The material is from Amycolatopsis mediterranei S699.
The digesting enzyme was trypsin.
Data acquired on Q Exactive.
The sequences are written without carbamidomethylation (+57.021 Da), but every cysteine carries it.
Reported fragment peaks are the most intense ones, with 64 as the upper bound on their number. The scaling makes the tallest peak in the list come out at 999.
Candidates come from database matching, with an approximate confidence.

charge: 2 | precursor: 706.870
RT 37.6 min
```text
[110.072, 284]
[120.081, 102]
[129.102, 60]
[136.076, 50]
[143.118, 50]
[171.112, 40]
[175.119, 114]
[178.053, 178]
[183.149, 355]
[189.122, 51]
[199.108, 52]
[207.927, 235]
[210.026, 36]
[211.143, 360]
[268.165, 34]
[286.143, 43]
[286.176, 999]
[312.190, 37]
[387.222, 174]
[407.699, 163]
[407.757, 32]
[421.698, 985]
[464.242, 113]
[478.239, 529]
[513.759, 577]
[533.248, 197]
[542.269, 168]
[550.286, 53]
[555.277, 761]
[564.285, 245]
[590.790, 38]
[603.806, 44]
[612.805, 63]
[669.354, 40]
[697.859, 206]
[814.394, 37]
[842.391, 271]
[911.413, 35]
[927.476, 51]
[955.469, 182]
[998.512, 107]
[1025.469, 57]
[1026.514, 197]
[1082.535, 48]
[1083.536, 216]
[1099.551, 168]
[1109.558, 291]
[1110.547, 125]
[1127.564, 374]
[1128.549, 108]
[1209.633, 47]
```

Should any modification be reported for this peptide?
No modifications to list.

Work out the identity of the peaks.
110.07 [imm H] | 120.08 [imm F] | 171.11 [y2-H2O] | 183.15 [int PL-CO] | 189.12 [y2] | 199.11 [int TP] | 211.14 [int PL] | 268.17 [y3-H2O] | 286.18 [y3] | 312.19 [int TPL] | 387.22 [y4] | 421.70 [b7++] | 478.24 [b8++] | 513.76 [b9++] | 533.25 [b4] | 555.28 [y11++] | 564.29 [b10++] | 603.81 [b11-H2O++] | 612.81 [b11++] | 669.35 [b12++] | 697.86 [precursor-H2O++] | 814.39 [a7] | 842.39 [b7] | 927.48 [a8] | 955.47 [b8] | 998.51 [a9] | 1026.51 [b9] | 1109.56 [y11] | 1110.55 [b10-NH3] | 1127.56 [b10]

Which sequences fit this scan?
RFNDTAHLATPLG 99%

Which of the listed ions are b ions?
b4, b7, b8, b9, b10, b11 and b12.